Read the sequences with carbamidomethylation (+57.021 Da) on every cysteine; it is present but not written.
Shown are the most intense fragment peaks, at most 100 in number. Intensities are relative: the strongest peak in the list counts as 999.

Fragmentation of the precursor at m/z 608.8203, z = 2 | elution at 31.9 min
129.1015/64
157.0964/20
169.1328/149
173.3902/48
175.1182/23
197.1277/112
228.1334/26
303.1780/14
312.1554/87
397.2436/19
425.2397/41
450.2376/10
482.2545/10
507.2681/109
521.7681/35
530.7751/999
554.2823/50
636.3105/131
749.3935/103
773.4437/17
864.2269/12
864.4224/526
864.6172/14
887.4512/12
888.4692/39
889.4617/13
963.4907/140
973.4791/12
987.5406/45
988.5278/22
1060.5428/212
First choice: GVPVDLEGFQR - very strong, 99%
Modified residues: none
Elemental formula: C54H85N15O17
Theoretical neutral mass: 1215.6248 Da
Bonds covered: 8 of 10
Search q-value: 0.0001
Protein: Alanine--tRNA ligase (alaS, A0A0D8FXD1)
Residues: 404-414
Species: Ferrimicrobium acidiphilum
Precursor neutral mass: 1215.626 Da
Peak assignments: a2 (129.1015); b2 (157.0964); int. VP-CO (169.1328); y1 (175.1182); int. VP (197.1277); y2 (303.1780); int. PVD (312.1554); int. PVDL (425.2397); y4 (507.2681); y9-H2O²⁺ (521.7681); y9²⁺ (530.7751); int. PVDLE (554.2823); y5 (636.3105); y6 (749.3935); y7 (864.4224); y8 (963.4907); y9 (1060.5428)

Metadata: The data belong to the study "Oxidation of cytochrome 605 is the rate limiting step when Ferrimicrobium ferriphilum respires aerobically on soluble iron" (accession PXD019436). The biological source of the sample is Ferrimicrobium acidiphilum DSM 19497. Experimental condition: run type: fraction series; strain: DSM 19497; material: cells; fraction: basic reverse phase fraction 08. Enzyme: trypsin. The spectra come from Orbitrap Fusion, and fragmentation was by HCD.